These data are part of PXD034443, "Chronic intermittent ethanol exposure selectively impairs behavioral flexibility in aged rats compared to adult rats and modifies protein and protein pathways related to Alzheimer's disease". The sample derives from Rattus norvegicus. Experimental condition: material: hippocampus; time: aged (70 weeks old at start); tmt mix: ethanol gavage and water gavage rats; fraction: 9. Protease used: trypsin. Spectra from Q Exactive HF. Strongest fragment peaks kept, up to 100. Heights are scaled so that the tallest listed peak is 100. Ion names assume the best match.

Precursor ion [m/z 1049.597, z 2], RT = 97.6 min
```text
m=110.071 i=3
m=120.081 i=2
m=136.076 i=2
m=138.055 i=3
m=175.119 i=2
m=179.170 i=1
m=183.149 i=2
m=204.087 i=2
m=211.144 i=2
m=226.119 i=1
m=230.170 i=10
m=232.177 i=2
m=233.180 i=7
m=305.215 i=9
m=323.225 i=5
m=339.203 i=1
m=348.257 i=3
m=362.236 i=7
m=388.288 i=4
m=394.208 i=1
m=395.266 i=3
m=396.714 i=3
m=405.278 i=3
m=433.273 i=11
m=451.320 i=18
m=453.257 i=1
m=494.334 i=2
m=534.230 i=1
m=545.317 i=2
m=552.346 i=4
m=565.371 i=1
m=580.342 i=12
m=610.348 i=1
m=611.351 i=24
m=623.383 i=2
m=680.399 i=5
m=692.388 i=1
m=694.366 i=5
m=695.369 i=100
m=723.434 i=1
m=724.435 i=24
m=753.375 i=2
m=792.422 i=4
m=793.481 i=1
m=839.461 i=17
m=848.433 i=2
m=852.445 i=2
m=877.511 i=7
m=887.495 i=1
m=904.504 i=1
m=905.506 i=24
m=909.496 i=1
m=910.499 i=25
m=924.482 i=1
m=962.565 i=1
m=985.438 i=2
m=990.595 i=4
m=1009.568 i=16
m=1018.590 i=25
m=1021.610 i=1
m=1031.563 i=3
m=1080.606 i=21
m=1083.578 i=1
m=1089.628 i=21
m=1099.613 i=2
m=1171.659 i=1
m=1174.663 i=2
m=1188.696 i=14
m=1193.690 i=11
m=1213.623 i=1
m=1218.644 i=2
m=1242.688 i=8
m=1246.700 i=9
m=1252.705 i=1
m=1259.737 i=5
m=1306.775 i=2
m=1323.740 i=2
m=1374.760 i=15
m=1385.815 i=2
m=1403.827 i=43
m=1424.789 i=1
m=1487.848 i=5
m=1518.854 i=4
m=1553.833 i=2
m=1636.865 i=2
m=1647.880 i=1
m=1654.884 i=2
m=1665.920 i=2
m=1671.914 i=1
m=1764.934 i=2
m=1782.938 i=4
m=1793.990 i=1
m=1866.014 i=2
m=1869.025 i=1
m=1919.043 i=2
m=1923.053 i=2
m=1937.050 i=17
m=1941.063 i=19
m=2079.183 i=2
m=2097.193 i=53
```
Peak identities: 451.320 y1 | 611.351 y2 | 724.435 y3 | 839.461 y4 | 910.499 y5 | 1009.568 y6 | 1080.606 y7 | 1193.690 y8 | 1306.775 y9 | 1403.827 y10 | 1518.854 y11 | 1665.920 y12 | 362.236 b1 | 433.273 b2 | 580.342 b3 | 695.369 b4 | 792.422 b5 | 905.506 b6 | 1018.590 b7 | 1089.628 b8 | 1188.696 b9 | 1259.737 b10 | 1374.760 b11 | 1487.848 b12 | 1647.880 b13 | 1385.815 y10-H2O | 887.495 b6-H2O | 405.278 a2 | 552.346 a3 | 877.511 a6 | 990.595 a7 | 183.149 int. PL-CO | 211.144 int. PL | 395.266 int. PLLA | 494.334 int. PLLAV | 565.371 int. PLLAVA | 120.081 imm(F) | 305.215 tag ion
Peptide candidates:
  (+304.21)-GAFDPLLAVADIC(+57.02)K(+304.21) (99%)
Modifications: a TMTpro tag on the N-terminus, carbamidomethylation on C13 and a TMTpro tag on K14
Chemical formula: C83[13C]14H158N18[15N]4O26S
Explained intensity: 68%
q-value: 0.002
Source protein: Glutamate decarboxylase 2 (Gad2, Q05683)
Termini: one end was not made by the enzyme
Residues the ladder does not order: none